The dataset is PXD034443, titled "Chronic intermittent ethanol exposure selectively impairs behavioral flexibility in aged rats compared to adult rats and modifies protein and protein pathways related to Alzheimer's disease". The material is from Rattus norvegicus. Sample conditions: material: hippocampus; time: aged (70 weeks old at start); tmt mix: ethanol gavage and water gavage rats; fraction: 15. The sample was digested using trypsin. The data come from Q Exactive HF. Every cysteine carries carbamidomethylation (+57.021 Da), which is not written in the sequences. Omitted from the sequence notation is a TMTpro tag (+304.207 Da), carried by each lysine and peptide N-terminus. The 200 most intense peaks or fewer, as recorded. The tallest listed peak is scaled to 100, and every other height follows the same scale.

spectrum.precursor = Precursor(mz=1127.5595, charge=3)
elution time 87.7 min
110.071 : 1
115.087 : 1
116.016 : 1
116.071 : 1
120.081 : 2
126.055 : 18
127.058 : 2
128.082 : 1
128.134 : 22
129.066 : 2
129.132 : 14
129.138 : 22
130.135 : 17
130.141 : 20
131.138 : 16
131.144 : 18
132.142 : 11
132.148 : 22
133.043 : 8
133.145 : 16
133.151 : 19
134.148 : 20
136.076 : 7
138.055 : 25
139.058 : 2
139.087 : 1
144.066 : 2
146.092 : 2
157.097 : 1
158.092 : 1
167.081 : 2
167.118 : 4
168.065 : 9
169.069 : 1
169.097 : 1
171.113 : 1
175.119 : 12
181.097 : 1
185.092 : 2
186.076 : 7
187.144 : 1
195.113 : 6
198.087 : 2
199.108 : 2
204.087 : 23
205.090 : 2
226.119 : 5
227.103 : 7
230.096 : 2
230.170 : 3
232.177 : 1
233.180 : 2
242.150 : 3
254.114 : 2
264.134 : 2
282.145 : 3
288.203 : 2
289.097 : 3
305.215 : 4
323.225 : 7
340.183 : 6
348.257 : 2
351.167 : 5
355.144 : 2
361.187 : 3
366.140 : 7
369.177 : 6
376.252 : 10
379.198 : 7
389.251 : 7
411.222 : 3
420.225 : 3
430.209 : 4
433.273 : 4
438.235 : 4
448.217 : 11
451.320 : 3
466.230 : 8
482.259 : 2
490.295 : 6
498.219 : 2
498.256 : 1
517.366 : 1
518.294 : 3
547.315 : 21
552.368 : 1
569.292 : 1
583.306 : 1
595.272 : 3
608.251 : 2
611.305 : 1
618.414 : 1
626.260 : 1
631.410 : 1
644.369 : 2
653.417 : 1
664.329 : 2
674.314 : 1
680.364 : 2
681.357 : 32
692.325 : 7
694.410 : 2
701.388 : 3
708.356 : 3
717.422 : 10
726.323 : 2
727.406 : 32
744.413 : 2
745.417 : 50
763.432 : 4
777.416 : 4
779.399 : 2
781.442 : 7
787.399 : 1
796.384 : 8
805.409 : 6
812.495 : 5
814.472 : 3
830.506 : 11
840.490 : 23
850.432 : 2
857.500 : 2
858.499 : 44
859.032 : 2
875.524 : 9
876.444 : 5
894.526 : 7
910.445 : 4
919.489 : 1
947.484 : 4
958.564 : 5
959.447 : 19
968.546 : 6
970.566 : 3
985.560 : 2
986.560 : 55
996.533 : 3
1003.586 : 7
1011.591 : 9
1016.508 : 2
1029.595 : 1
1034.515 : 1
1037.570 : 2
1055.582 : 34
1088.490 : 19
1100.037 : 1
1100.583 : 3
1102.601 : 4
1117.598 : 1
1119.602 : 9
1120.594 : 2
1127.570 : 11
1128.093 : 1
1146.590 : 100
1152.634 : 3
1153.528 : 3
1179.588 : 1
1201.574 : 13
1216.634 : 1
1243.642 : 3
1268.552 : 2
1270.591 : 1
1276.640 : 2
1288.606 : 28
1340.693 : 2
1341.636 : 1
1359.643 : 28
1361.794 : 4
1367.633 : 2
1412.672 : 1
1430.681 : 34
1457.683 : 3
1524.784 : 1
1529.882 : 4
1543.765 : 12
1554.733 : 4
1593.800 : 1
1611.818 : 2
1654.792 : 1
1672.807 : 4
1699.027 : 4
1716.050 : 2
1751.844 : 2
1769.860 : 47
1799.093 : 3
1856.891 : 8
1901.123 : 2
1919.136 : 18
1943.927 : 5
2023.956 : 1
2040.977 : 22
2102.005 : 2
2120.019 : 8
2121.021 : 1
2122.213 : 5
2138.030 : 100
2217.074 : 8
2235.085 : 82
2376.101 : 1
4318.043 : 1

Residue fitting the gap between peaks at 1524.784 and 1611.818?
The gap amounts to 87.034; the matching residue is serine (S) at residue mass 87.032.

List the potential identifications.
AGGGPTLQCPPPSSPEIAASLEYDYETIR
Match probability: 99%
Alternative assignments: none

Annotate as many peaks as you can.
y1 +R (175.119), y2 +I (288.203), y3 +T (389.251), y4 +E (518.294), y5 +Y (681.357), y6 +D (796.384), y7 +Y (959.447), y8 +E (1088.490), y9 +L (1201.574), y10 +S (1288.606), y11 +A (1359.643), y12 +A (1430.681), y13 +I (1543.765), y14 +E (1672.807), y15 +P (1769.860), y16 +S (1856.891), y17 +S (1943.927), y18 +P (2040.977), y19 +P (2138.030), y20 +P (2235.085), b1 +A (376.252), b2 +G (433.273), b3 +G (490.295), b4 +G (547.315), b5 +P (644.369), b6 +T (745.417), b7 +L (858.499), b8 +Q (986.560), b9 +C (1146.590), b10 +P (1243.642), b11 +P (1340.693), b13 +PS (1524.784), b14 +S (1611.818), y1-NH3 (158.092), y5-NH3 (664.329), y10-H2O (1270.591), y11-H2O (1341.636), y12-H2O (1412.672), y14-H2O (1654.792), y15-H2O (1751.844), y18-NH3 (2023.956), y19-H2O (2120.019), y20-H2O (2217.074), b6-H2O (727.406), b7-H2O (840.490), b8-H2O (968.546), b14-H2O (1593.800), a1 (348.257), a6 (717.422), a7 (830.506), a8 (958.564), internal PS-CO (157.097), internal PS-H2O (167.081), internal PP-CO (167.118), internal PT-CO (171.113), internal PT-H2O (181.097), internal PS (185.092), internal PP (195.113), internal PT (199.108), internal PE (227.103), internal LQ (242.150), internal PPS-H2O (264.134), internal PPS (282.145), internal QC (289.097), internal CPP (355.144), internal PPSS (369.177), internal PPPS (379.198), internal PEIA (411.222), internal PPPSS (466.230), internal PEIAA (482.259), internal PSSPE (498.219), internal PEIAAS (569.292), internal PPSSPE (595.272), internal PSSPEI (611.305), immonium C(cam) (133.043), immonium Y (136.076), cleaved tag (305.215), reporter (128.134), reporter (129.132), reporter (129.138), reporter (130.135), reporter (130.141), reporter (131.138), reporter (131.144), reporter (132.142), reporter (132.148), reporter (133.145), reporter (133.151), reporter (134.148), y19-H2O isotope (2121.021)

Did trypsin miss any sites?
No missed cleavages.